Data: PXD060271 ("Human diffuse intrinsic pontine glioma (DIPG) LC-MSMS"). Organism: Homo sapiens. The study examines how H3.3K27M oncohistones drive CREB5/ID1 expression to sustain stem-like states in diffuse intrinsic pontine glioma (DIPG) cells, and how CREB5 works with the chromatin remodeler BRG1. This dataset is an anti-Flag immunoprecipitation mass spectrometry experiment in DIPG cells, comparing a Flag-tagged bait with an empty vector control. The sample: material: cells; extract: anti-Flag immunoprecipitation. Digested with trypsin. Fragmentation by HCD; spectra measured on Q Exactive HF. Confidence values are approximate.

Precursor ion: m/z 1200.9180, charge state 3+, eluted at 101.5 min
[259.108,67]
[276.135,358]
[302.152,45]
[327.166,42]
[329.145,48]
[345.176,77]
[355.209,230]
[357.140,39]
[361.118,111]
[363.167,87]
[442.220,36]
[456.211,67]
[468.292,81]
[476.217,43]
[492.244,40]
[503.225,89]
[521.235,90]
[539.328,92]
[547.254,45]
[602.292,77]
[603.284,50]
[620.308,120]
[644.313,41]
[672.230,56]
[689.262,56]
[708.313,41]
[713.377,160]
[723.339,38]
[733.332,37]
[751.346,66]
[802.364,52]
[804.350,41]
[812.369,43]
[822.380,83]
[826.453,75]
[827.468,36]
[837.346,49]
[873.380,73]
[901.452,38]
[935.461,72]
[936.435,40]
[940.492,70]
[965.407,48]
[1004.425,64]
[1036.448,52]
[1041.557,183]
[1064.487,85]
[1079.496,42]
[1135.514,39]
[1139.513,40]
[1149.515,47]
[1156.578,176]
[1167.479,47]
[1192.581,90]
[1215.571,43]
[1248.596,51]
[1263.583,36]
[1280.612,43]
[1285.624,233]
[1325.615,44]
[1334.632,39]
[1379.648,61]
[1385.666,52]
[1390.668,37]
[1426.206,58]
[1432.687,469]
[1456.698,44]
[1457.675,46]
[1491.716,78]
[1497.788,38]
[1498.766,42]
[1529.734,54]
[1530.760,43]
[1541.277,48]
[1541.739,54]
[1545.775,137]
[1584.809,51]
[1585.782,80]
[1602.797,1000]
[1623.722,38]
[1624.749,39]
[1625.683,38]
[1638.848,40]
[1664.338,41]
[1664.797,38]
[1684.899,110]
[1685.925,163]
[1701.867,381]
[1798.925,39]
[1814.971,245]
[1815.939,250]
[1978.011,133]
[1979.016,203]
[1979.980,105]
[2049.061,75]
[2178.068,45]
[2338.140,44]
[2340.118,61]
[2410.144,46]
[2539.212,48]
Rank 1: FQSSAVMALQEAC[Carbamidomethyl]EAYLVGLFEDTNLC[Propionamide]AIHAK (probable)
Modifications: carbamidomethylation on C13 and propionamide on C27
Elemental formula: C158H246N40O50S3
Precursor error: +6.2 ppm
Share of listed intensity explained: 64%
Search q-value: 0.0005
Species: Homo sapiens
Stretches of unproven order: F1-Q2, S4-A5, Q10-E11, H30-K32
Assignments: 259.108 is b2-NH3 | 276.135 is b2 | 302.152 is internal AVM | 329.145 is internal QEA | 345.176 is internal SSAV | 355.209 is y3 | 361.118 is internal EAC[Carbamidomethyl] | 363.167 is b3 | 468.292 is y4 | 503.225 is b5-H2O | 521.235 is b5 | 539.328 is y5 | 602.292 is b6-H2O | 603.284 is b6-NH3 | 620.308 is b6 | 713.377 is y6 | 733.332 is b7-H2O | 751.346 is b7 | 822.380 is b8 | 826.453 is y7 | 935.461 is b9 | 940.492 is y8 | 1041.557 is y9 | 1156.578 is y10 | 1192.581 is b11 | 1263.583 is b12 | 1285.624 is y11 | 1432.687 is y12 | 1545.775 is y13 | 1584.809 is y14-H2O | 1585.782 is y14-NH3 | 1602.797 is y14 | 1623.722 is b15 | 1701.867 is y15 | 1814.971 is y16 | 1978.011 is y17 | 1979.016 is y17 isotope | 2049.061 is y18 | 2178.068 is y19 | 2338.140 is y20